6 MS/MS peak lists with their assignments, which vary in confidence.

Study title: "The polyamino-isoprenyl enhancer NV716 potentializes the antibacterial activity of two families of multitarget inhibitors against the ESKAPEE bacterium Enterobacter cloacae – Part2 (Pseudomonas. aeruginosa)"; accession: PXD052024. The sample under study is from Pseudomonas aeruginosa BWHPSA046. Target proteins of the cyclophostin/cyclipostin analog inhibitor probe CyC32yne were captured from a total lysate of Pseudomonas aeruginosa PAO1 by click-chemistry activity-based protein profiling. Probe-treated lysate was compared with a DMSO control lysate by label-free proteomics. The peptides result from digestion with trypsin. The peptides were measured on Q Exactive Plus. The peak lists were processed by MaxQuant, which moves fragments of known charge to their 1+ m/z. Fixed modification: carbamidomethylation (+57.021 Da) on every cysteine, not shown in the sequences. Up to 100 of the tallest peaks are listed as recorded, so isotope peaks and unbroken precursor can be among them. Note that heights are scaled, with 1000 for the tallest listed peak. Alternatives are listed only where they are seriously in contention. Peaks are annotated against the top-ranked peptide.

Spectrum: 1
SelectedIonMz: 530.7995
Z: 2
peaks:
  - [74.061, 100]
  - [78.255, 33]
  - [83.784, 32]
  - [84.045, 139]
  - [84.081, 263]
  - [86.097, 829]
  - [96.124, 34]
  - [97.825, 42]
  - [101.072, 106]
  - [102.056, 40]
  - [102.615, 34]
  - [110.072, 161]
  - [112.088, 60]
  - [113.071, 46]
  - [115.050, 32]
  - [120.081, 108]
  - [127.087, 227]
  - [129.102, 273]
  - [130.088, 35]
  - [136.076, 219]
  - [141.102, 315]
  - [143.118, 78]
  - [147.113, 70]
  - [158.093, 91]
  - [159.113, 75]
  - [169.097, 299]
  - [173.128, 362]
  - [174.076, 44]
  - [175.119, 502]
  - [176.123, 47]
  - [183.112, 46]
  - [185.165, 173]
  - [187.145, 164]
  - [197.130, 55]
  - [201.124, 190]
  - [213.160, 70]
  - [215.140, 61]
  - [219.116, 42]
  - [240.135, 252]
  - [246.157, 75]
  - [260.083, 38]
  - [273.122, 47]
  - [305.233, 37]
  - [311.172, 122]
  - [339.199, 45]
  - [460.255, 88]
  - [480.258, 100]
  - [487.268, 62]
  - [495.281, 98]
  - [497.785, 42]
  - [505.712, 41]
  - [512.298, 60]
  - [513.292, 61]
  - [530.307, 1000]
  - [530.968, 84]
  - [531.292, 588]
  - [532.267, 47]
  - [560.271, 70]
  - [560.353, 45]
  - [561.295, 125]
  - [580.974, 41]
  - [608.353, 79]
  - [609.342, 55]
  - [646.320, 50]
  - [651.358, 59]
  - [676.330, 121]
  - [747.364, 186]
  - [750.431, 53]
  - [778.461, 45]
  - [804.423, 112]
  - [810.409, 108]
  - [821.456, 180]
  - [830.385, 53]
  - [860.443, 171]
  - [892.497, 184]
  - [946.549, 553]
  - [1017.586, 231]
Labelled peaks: 112.088 [R-NH3 immonium] | 136.076 [Y immonium] | 141.102 [a2] | 158.093 [y1-NH3] | 169.097 [b2] | 175.119 [y1] | 176.123 [y1 M+1] | 240.135 [b3] | 246.157 [y2] | 311.172 [b4] | 480.258 [y4] | 495.281 [y9++] | 651.358 [y5] | 750.431 [y6] | 821.456 [y7] | 892.497 [y8]
Candidate sequences:
- APAAVK(carb)AYAR, probability 85%
Modifications: carbamylation on K6
Molecular formula: C47H77N15O13
Precursor neutral mass: 1059.584 Da
Residues the ladder does not order: A7-Y8

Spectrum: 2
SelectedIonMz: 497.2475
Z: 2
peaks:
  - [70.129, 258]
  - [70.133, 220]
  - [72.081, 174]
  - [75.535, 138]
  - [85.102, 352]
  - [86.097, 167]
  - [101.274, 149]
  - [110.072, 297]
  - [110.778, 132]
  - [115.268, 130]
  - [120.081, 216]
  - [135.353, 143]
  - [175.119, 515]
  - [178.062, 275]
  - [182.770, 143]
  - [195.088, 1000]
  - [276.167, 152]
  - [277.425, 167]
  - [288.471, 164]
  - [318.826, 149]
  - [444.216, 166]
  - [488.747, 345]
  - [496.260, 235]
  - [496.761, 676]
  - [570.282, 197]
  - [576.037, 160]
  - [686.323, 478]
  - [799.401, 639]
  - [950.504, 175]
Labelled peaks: 86.097 [L/I immonium] | 110.072 [H immonium] | 175.119 [y1] | 195.088 [b2] | 444.216 [y4] | 686.323 [y7] | 799.401 [y8]
Candidate sequences:
- GHLGNAPGDR, probability 85%
Modifications: none
Molecular formula: C40H64N16O14
Precursor neutral mass: 992.480 Da
Residues the ladder does not order: G1-H2, G4-A6, P7-D9

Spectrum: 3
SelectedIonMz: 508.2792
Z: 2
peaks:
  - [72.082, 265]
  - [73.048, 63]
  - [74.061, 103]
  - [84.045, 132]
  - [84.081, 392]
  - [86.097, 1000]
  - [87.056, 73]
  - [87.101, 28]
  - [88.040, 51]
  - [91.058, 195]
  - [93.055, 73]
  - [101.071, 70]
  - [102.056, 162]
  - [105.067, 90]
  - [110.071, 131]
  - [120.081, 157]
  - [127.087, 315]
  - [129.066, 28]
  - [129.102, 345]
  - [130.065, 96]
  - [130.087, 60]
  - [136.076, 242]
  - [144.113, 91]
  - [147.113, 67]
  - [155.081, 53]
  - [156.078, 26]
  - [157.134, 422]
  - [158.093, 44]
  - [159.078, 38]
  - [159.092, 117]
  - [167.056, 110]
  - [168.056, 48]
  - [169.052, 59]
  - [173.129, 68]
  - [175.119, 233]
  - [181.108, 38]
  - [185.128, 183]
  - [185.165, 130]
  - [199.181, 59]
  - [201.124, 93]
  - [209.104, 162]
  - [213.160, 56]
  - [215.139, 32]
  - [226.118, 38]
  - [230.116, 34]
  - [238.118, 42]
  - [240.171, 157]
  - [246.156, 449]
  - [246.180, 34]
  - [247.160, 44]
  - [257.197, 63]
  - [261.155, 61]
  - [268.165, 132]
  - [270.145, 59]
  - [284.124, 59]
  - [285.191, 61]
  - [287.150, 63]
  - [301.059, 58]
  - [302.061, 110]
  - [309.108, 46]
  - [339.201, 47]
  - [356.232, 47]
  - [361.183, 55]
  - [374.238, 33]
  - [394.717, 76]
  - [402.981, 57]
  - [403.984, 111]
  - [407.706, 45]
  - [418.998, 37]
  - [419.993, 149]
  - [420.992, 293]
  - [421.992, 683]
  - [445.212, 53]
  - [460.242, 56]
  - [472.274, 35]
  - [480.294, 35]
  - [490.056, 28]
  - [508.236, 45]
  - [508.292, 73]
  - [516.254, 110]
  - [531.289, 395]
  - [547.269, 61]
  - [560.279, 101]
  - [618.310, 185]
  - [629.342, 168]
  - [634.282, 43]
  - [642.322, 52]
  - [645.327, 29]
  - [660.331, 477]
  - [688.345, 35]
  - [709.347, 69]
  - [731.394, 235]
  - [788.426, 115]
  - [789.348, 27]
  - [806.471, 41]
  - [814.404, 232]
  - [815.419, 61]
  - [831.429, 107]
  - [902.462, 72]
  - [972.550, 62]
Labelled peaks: 84.045 [E-H2O immonium] | 86.097 [L/I immonium] | 87.101 [L/I immonium M+1] | 88.040 [D immonium] | 102.056 [E immonium] | 157.134 [a2] | 158.093 [y1-NH3] | 175.119 [y1] | 185.128 [b2] | 246.156 [y2] | 247.160 [y2 M+1] | 339.201 [b3-NH3] | 356.232 [b3] | 361.183 [y3] | 407.706 [y7-NH3++] | 531.289 [y5] | 642.322 [y6-H2O] | 660.331 [y6] | 814.404 [y7-NH3] | 831.429 [y7]
Candidate sequences:
- ALK(carb)EGIDAR, probability 90%
Modifications: carbamylation on K3
Molecular formula: C42H74N14O15
Precursor neutral mass: 1014.544 Da
Residues the ladder does not order: A1-L2, G5-I6

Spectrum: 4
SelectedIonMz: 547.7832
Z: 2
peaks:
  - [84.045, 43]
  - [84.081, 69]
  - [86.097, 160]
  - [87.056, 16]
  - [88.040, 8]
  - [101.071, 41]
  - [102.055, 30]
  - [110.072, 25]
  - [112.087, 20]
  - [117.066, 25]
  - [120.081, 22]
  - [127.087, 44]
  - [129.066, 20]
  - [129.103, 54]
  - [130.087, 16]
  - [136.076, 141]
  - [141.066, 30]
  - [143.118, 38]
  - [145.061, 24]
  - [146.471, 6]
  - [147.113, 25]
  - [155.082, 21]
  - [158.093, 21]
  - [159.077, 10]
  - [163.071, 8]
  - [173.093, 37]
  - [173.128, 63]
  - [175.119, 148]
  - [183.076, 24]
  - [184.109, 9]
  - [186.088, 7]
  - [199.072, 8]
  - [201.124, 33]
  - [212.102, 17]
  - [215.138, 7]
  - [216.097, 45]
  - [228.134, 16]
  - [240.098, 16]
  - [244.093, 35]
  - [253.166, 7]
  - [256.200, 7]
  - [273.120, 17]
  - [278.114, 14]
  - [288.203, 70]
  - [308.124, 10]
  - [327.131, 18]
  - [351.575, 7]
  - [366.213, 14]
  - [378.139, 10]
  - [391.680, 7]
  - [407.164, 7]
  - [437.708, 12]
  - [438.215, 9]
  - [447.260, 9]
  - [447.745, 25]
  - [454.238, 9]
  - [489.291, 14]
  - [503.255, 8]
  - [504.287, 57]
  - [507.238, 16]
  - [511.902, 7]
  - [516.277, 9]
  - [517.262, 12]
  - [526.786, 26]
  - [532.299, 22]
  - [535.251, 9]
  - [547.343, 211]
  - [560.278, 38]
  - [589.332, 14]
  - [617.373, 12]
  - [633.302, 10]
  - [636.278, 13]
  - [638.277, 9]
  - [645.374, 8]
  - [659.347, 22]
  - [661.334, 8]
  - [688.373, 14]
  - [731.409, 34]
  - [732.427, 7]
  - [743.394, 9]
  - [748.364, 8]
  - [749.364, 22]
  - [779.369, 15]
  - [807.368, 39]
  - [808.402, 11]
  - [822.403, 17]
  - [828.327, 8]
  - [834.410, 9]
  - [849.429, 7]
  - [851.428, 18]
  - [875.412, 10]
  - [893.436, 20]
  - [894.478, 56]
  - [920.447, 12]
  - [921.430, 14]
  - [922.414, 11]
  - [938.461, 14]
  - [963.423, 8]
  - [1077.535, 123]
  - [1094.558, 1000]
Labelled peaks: 84.045 [E-H2O immonium] | 86.097 [L/I immonium] | 88.040 [D immonium] | 102.055 [E immonium] | 112.087 [R-NH3 immonium] | 117.066 [a1] | 136.076 [Y immonium] | 145.061 [b1] | 158.093 [y1-NH3] | 175.119 [y1] | 288.203 [y2] | 308.124 [b2] | 688.373 [y5] | 779.369 [a6] | 807.368 [b6] | 920.447 [b7] | 1094.558 [p]
Candidate sequences:
- (carb)-TYVERDIR, probability 35%
Precursor neutral mass: 1093.552 Da

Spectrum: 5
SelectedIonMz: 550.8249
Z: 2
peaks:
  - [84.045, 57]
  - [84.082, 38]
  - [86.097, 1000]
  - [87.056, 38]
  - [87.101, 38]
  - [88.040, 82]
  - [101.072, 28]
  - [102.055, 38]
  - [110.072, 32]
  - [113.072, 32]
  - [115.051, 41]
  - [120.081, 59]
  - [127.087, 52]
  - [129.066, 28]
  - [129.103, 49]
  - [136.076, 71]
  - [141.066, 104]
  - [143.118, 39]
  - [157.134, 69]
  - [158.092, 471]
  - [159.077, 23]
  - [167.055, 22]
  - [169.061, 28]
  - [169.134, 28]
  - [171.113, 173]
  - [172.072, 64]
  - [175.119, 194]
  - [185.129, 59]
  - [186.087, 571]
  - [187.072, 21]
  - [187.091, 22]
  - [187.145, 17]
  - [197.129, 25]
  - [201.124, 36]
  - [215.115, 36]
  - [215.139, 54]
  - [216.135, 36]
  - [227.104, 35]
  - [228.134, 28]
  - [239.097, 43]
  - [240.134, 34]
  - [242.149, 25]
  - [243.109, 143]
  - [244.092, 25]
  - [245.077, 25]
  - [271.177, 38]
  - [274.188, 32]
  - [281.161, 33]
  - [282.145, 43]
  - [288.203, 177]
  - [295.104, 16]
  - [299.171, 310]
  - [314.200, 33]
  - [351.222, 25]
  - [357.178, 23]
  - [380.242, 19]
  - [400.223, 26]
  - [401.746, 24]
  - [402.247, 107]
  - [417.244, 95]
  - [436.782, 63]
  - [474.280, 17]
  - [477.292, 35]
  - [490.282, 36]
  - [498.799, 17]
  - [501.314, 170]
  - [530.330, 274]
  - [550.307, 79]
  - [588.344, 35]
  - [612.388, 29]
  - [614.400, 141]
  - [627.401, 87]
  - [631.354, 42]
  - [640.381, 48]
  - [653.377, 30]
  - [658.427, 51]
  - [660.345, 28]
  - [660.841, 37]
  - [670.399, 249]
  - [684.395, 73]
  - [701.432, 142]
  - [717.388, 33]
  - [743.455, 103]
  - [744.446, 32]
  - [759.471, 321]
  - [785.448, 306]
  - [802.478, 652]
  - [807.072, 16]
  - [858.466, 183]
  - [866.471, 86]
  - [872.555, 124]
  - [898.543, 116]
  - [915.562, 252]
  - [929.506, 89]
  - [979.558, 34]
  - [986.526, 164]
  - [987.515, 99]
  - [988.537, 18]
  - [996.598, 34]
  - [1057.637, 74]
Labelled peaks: 84.045 [E-H2O immonium] | 86.097 [L/I immonium] | 87.056 [a1] | 87.101 [L/I immonium M+1] | 102.055 [E immonium] | 157.134 [internal AI-CO] | 158.092 [a2] | 169.061 [b2-NH3] | 175.119 [y1] | 185.129 [internal AI] | 186.087 [b2] | 187.091 [b2 M+1] | 187.145 [internal IT-CO] | 197.129 [internal IT-H2O] | 215.139 [internal IT] | 271.177 [a3] | 281.161 [b3-H2O] | 282.145 [b3-NH3] | 288.203 [y2] | 299.171 [b3] | 351.222 [y5++] | 400.223 [b4] | 401.746 [y6++] | 417.244 [y3] | 530.330 [y4] | 701.432 [y5] | 785.448 [y6-NH3] | 802.478 [y6] | 898.543 [y7-NH3] | 915.562 [y7]
Candidate sequences:
- NAITK(carb)IELR, probability 90%
Modifications: carbamylation on K5
Molecular formula: C47H85N15O15
Precursor neutral mass: 1099.635 Da
Residues the ladder does not order: N1-A2

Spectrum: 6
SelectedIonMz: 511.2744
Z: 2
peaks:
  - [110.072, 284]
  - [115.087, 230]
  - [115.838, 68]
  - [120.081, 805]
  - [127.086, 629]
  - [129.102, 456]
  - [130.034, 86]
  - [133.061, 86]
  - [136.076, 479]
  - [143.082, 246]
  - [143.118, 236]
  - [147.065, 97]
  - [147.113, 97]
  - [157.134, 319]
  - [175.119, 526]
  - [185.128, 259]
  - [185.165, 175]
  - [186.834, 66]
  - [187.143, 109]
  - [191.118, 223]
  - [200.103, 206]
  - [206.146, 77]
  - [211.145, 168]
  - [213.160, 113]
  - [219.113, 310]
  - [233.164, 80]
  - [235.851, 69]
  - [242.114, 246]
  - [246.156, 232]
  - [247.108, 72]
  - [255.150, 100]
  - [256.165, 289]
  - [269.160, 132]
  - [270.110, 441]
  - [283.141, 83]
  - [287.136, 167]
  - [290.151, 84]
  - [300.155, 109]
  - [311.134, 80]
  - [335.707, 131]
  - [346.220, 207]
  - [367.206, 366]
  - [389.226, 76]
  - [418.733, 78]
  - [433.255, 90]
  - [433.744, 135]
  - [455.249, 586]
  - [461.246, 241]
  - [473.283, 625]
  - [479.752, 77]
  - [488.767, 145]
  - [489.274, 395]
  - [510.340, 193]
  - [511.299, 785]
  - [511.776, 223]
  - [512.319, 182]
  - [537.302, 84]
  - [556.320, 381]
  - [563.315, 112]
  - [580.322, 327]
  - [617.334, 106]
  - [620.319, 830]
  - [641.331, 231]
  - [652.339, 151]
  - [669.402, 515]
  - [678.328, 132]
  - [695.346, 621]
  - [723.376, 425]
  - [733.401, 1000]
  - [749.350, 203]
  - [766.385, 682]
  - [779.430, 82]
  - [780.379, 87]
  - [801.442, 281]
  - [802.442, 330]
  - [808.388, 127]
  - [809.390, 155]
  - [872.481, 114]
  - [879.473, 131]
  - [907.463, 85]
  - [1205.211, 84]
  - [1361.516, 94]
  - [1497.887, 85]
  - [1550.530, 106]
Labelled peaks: 115.087 [a2] | 120.081 [F immonium] | 143.082 [b2] | 175.119 [y1] | 256.165 [b3] | 300.155 [internal LAD] | 346.220 [y2] | 433.255 [y3] | 580.322 [y4] | 678.328 [y5-NH3] | 695.346 [y5] | 749.350 [y6-NH3] | 766.385 [y6] | 879.473 [y7]
Candidate sequences:
- AALADFSK(carb)R, probability 90%
Modifications: carbamylation on K8
Molecular formula: C44H72N14O14
From protein: Ditrans,polycis-undecaprenyl-diphosphate synthase ((2E,6E)-farnesyl-diphosphate specific) (uppS, Q9HXY2)
Precursor neutral mass: 1020.534 Da
Residues the ladder does not order: none